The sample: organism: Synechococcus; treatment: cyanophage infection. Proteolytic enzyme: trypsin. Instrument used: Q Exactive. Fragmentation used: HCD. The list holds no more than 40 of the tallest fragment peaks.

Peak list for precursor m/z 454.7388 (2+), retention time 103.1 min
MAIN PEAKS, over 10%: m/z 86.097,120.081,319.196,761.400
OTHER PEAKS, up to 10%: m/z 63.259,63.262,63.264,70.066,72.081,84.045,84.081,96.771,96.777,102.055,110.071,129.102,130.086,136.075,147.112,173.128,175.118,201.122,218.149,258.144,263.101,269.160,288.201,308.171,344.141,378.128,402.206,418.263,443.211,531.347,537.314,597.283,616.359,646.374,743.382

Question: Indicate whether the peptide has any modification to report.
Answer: Yes, record deamidation on N2.

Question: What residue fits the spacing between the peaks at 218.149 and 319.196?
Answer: Gap 101.047: threonine (T), residue mass 101.048.

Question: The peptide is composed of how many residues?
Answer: A total of 8 residues.

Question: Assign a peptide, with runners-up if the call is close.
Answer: FN[+0.9840]DLVTAK (0.99)

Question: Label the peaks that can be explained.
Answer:
72.081  imm. V
84.081  imm. K-NH3
86.097  imm. L/I
120.081  imm. F
129.102  y(1)-H2O
130.086  y(1)-NH3
147.112  y(1)
201.122  y(2)-NH3
218.149  y(2)
263.101  b(2)
319.196  y(3)
344.141  internal-N[+0.9840]DL
378.128  b(3)
418.263  y(4)
443.211  internal-N[+0.9840]DLV
531.347  y(5)
646.374  y(6)
761.400  y(7)

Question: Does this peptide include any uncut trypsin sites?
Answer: No missed sites.

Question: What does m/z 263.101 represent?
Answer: Assignment for m/z 263.101: b(2), i.e. the first 2 residues (FN), charge 1+.